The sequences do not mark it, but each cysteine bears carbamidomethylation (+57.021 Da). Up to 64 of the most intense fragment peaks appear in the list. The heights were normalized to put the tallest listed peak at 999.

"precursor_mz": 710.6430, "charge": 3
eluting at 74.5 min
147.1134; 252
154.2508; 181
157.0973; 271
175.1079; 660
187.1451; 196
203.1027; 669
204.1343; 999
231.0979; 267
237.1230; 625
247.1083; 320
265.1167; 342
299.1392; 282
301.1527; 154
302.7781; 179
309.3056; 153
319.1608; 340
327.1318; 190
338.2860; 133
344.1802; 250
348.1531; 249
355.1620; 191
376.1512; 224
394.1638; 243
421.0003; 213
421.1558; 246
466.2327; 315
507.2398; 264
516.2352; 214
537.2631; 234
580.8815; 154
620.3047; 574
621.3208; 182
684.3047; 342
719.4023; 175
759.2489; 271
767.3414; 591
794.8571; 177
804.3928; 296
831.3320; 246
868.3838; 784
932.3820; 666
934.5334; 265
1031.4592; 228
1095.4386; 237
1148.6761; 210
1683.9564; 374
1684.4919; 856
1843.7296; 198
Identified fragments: y1 = 147.11 | y2 = 204.13 | y3 = 319.16 | y4 = 466.23 | y5 = 537.26 | y6 = 684.30 | y7 = 831.33 | y8 = 932.38 | y9 = 1095.44 | b2 = 203.10 | y3-H2O = 301.15 | y6-CH4SO = 620.30 | y7-CH4SO = 767.34 | y8-CH4SO = 868.38 | b3-H2O = 348.15 | a2 = 175.11 | internal-TEL = 344.18 | internal-YTE-H2O = 376.15 | internal-YTE = 394.16
Match: TTYTELYYYTM[Oxidation]M[Oxidation]AFDGK [very high, 99%]
PTMs: oxidation on M11 and oxidation on M12
Elemental formula: C97H136N18O32S2
Monoisotopic mass: 2128.9009 Da
Mass error: +2.9 ppm
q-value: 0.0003
Neutral mass: 2128.907 Da

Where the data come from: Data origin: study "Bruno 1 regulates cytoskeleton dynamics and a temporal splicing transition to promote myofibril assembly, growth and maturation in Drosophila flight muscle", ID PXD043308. The sample derives from Drosophila melanogaster. The digest was prepared with trypsin. Fragmentation: HCD; instrument: Q Exactive HF.